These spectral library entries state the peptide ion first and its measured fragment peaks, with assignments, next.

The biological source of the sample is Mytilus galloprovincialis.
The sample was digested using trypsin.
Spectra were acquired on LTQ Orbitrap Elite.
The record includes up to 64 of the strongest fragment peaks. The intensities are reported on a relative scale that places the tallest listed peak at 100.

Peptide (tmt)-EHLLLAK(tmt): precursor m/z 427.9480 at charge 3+
110.0696 10 Imm-H
199.1806 3
230.1703 14 whole tag
251.2476 17
253.2418 16
257.2553 15
259.2742 17
331.2180 6 a1
359.2132 32 b1
376.2759 19 y1
447.3131 44 y2
468.2773 19 a2
496.2719 100 b2
560.3974 37 y3
581.3607 5 a3
609.3561 23 b3
673.4819 11 y4
722.4388 4 b4
Reliability: very high